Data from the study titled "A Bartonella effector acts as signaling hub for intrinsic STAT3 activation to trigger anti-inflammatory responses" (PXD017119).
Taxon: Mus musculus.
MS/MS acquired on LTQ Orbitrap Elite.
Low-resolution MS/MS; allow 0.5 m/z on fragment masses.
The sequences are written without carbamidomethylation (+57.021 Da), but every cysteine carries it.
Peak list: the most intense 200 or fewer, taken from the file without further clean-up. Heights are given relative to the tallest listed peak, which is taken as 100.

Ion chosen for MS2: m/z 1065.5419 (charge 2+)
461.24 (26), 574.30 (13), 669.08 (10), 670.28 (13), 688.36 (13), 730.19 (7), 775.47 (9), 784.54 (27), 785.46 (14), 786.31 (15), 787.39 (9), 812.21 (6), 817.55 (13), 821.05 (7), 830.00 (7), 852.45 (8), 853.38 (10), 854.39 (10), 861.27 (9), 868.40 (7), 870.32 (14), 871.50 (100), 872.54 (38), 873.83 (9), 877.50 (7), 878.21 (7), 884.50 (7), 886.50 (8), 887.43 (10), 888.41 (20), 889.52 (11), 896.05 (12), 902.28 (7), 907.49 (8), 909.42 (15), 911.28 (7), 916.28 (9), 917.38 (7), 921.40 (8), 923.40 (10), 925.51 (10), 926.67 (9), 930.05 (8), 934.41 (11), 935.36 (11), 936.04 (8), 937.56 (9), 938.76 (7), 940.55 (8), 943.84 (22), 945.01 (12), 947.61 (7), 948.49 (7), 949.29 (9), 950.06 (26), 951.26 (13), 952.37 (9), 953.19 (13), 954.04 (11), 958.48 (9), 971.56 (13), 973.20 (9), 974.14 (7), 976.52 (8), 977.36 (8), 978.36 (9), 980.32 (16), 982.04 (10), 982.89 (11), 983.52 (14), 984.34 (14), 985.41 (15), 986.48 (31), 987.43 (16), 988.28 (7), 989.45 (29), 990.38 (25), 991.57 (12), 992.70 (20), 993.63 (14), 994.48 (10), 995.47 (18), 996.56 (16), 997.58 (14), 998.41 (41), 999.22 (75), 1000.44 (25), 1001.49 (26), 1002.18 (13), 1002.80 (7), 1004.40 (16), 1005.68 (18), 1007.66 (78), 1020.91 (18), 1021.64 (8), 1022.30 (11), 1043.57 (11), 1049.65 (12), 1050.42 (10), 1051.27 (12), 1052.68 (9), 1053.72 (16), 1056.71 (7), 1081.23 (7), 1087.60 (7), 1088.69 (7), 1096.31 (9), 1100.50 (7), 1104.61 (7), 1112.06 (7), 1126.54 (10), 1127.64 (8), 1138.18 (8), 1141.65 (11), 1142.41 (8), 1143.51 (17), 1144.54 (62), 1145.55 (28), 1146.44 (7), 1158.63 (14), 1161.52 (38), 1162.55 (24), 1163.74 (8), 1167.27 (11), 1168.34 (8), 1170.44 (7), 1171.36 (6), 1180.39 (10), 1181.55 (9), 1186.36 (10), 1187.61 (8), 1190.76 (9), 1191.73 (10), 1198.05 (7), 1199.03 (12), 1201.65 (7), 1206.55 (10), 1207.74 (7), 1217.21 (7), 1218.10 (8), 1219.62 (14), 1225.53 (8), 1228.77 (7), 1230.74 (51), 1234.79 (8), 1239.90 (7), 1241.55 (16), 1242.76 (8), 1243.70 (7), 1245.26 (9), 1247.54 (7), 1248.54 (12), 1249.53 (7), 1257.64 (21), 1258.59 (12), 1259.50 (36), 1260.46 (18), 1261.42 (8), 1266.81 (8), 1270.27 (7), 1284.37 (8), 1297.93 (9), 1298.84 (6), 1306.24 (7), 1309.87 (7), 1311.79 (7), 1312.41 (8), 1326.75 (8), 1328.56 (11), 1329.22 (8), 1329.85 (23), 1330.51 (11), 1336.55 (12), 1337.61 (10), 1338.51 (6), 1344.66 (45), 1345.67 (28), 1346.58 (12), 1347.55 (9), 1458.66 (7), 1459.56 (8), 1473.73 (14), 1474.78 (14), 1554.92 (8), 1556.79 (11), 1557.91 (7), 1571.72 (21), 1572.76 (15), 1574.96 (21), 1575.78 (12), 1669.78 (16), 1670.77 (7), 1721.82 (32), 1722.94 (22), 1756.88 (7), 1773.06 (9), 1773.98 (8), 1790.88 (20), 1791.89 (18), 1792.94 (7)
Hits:
1. KLS[Phospho]FTESLTGDSPLLSLNK (90%)
2. KLSFT[Phospho]ESLTGDSPLLSLNK (5%)
Modified residues: phosphorylation on S3 | Formula: C91H153N22O34P | Theoretical neutral mass: 2129.0657 Da | Error: +1.7 ppm | Backbone bonds with an ion: 13 of 18 | Protein match: Nuclear factor NF-kappa-B p105 subunit (Nfkb1, P25799) | Location: 938-956 | Organism: Mus musculus | Precursor neutral mass: 2129.069 Da
What each peak is (best match): 461.24 -> y4+; 574.30 -> y5+; 688.36 -> b6-H3PO4+; 784.54 -> y7+; 785.46 -> y7+ M+1; 786.31 -> b6+; 787.39 -> b6+ M+1; 830.00 -> b16-H3PO4++; 871.50 -> y8+; 872.54 -> y8+ M+1; 886.50 -> b17-H3PO4++; 888.41 -> b8-H3PO4+; 889.52 -> b8-H3PO4+ M+1; 986.48 -> y9+; 987.43 -> y9+ M+1; 989.45 -> b9-H3PO4+; 1001.49 -> y18++; 1043.57 -> y10+; 1087.60 -> b9+; 1126.54 -> y11-H2O+ or b10-H2O+; 1144.54 -> y11+; 1145.55 -> y11+ M+1; 1161.52 -> b11-H3PO4+; 1162.55 -> b11-H3PO4+ M+1; 1241.55 -> b11-H2O+; 1248.54 -> b12-H3PO4+; 1249.53 -> b12-H3PO4+ M+1; 1257.64 -> y12+; 1258.59 -> y12+ M+1; 1259.50 -> b11+; 1260.46 -> b11+ M+1; 1328.56 -> b12-H2O+; 1344.66 -> y13+; 1458.66 -> b14-H3PO4+; 1459.56 -> b14-H3PO4+ M+1; 1473.73 -> y14+; 1474.78 -> y14+ M+1; 1556.79 -> y15-H2O+ or b14+; 1571.72 -> b15-H3PO4+; 1572.76 -> b15-H3PO4+ M+1; 1669.78 -> b15+; 1670.77 -> b15+ M+1; 1721.82 -> y16+; 1722.94 -> y16+ M+1; 1756.88 -> b16+; 1790.88 -> y17-H3PO4+; 1791.89 -> y17-H3PO4+ M+1